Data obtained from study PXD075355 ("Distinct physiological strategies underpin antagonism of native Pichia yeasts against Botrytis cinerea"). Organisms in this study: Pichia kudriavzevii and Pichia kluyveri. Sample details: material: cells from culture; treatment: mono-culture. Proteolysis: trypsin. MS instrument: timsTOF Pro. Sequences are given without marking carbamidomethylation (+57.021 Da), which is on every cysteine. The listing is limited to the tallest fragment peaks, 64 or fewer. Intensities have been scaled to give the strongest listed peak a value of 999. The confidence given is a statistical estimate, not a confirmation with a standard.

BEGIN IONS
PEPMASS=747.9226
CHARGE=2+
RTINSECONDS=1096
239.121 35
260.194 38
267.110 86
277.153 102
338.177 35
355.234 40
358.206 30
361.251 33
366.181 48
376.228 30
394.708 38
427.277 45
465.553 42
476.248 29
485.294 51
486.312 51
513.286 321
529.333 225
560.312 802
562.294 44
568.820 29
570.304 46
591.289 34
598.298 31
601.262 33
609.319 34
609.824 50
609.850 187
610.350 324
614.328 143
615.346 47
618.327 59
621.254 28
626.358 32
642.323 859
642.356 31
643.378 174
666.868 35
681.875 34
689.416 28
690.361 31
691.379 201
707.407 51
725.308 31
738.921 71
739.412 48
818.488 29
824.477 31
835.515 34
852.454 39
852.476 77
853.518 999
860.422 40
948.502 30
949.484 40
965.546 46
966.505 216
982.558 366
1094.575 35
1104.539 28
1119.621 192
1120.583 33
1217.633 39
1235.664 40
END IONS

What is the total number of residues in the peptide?
Residues: 13.

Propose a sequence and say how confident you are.
LYVHEPINPATLK [0.99]

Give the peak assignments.
  853.518 y8
  642.323 b5
  560.312 y10^2
  982.558 y9
  513.286 b4
  529.333 y5
  966.505 b8
  691.379 y12^2
  1119.621 y10
  609.850 y11^2
  643.378 y6
  614.328 a5
  277.153 b2
  267.110 internal-HE
  738.921 parent-18^2
  618.327 b11^2
  609.824 b11-18^2 iso1
  739.412 parent-17^2
  366.181 internal-VHE
  965.546 y9-17
  1235.664 b11
  949.484 b8-17
  852.454 b7
  1217.633 b11-18
  260.194 y2
  835.515 y8-18
  609.319 b11-18^2
  361.251 y3
  626.358 y6-17
  948.502 b8-18
  358.206 b3-18
  376.228 b3

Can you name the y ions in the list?
y2, y3, y5, y6, y8, y9, y10, y11 and y12.

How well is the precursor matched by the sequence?
By calculation the m/z is 747.9194, which means an error of +4.3 ppm.